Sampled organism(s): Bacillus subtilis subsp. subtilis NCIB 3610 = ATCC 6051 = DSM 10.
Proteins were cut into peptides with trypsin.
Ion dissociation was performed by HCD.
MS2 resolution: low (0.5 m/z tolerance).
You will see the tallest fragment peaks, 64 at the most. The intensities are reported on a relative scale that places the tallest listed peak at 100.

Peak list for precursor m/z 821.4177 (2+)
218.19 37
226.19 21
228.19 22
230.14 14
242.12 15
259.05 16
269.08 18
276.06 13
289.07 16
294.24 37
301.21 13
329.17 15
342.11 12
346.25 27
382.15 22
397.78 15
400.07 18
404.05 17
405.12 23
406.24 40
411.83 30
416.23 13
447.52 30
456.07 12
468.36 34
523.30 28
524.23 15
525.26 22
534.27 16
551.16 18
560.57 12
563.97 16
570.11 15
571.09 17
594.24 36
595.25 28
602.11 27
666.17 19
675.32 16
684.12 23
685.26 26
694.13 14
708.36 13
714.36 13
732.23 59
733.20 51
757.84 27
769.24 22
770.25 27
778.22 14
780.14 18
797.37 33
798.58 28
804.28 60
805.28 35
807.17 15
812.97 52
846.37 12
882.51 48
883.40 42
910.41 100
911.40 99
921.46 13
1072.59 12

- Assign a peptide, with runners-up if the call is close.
  KPDDDGGHLIATQFK
ID confidence: very high
Next best: n/a

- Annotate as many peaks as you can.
  - b2, 226.19
- y2, 294.24
- y3-NH3, 405.12
- b8 2+, 411.83
- b4, 456.07
- b9 2+, 468.36
- y4, 523.30
- b5, 571.09
- y5, 594.24
- b7, 685.26
- b8-H2O, 804.28
- b8-H2O iso1, 805.28

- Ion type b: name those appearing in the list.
  b2, b4, b5, b7, b8 and b9.

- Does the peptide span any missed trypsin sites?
  None.

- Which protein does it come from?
  Toxin YeeF (yeeF, O31506), residues 574 to 588.